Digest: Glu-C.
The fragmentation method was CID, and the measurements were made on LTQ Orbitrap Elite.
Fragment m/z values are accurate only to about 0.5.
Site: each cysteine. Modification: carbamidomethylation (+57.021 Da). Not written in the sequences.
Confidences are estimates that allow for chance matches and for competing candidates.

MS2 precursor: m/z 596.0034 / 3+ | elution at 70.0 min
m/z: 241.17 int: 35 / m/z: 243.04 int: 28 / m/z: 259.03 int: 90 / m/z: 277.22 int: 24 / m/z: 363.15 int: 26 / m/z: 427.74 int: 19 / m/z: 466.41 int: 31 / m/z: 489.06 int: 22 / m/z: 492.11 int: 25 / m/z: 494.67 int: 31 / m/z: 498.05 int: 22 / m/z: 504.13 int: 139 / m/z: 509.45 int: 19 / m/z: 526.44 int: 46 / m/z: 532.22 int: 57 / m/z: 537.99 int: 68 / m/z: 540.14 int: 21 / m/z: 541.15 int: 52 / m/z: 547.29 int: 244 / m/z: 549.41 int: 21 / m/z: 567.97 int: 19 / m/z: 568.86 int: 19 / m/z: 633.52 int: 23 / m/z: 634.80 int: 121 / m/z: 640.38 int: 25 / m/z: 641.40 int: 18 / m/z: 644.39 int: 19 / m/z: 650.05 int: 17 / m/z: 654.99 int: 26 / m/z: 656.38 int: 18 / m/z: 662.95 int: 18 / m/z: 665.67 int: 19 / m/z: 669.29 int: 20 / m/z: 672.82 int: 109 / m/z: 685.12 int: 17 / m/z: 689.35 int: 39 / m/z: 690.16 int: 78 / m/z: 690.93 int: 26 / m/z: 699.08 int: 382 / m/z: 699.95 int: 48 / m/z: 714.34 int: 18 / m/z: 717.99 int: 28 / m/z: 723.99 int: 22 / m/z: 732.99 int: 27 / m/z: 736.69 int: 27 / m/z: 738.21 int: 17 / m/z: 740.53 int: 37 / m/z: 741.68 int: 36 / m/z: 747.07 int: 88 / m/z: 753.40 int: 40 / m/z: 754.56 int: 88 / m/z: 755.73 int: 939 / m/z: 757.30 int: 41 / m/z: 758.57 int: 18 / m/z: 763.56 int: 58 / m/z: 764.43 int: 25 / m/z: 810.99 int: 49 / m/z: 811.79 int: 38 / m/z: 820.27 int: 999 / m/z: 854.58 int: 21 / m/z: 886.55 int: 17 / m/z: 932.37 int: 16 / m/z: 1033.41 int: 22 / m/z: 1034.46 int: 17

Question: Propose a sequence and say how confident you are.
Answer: GKKLVNITKDGLELEE, confident

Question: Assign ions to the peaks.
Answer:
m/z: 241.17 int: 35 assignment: ? / m/z: 243.04 int: 28 assignment: ? / m/z: 259.03 int: 90 assignment: y2-H2O / m/z: 277.22 int: 24 assignment: y2 / m/z: 363.15 int: 26 assignment: ? / m/z: 427.74 int: 19 assignment: ? / m/z: 466.41 int: 31 assignment: ? / m/z: 489.06 int: 22 assignment: ? / m/z: 492.11 int: 25 assignment: ? / m/z: 494.67 int: 31 assignment: ? / m/z: 498.05 int: 22 assignment: ? / m/z: 504.13 int: 139 assignment: b14+++ / m/z: 509.45 int: 19 assignment: ? / m/z: 526.44 int: 46 assignment: b5 / m/z: 532.22 int: 57 assignment: ? / m/z: 537.99 int: 68 assignment: ? / m/z: 540.14 int: 21 assignment: ? / m/z: 541.15 int: 52 assignment: ? / m/z: 547.29 int: 244 assignment: b15+++ / m/z: 549.41 int: 21 assignment: b10++ / m/z: 567.97 int: 19 assignment: ? / m/z: 568.86 int: 19 assignment: ? / m/z: 633.52 int: 23 assignment: ? / m/z: 634.80 int: 121 assignment: b12++ / m/z: 640.38 int: 25 assignment: b6 / m/z: 641.40 int: 18 assignment: ? / m/z: 644.39 int: 19 assignment: ? / m/z: 650.05 int: 17 assignment: ? / m/z: 654.99 int: 26 assignment: ? / m/z: 656.38 int: 18 assignment: ? / m/z: 662.95 int: 18 assignment: ? / m/z: 665.67 int: 19 assignment: ? / m/z: 669.29 int: 20 assignment: ? / m/z: 672.82 int: 109 assignment: ? / m/z: 685.12 int: 17 assignment: ? / m/z: 689.35 int: 39 assignment: y6 / m/z: 690.16 int: 78 assignment: ? / m/z: 690.93 int: 26 assignment: ? / m/z: 699.08 int: 382 assignment: b13++ / m/z: 699.95 int: 48 assignment: ? / m/z: 714.34 int: 18 assignment: ? / m/z: 717.99 int: 28 assignment: ? / m/z: 723.99 int: 22 assignment: ? / m/z: 732.99 int: 27 assignment: ? / m/z: 736.69 int: 27 assignment: ? / m/z: 738.21 int: 17 assignment: ? / m/z: 740.53 int: 37 assignment: ? / m/z: 741.68 int: 36 assignment: ? / m/z: 747.07 int: 88 assignment: ? / m/z: 753.40 int: 40 assignment: b7 / m/z: 754.56 int: 88 assignment: ? / m/z: 755.73 int: 939 assignment: b14++ / m/z: 757.30 int: 41 assignment: ? / m/z: 758.57 int: 18 assignment: ? / m/z: 763.56 int: 58 assignment: ? / m/z: 764.43 int: 25 assignment: ? / m/z: 810.99 int: 49 assignment: ? / m/z: 811.79 int: 38 assignment: ? / m/z: 820.27 int: 999 assignment: b15++ / m/z: 854.58 int: 21 assignment: b8 / m/z: 886.55 int: 17 assignment: ? / m/z: 932.37 int: 16 assignment: ? / m/z: 1033.41 int: 22 assignment: y9 / m/z: 1034.46 int: 17 assignment: y9 isotope

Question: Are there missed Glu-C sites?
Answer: 2 found, after E13 and E15.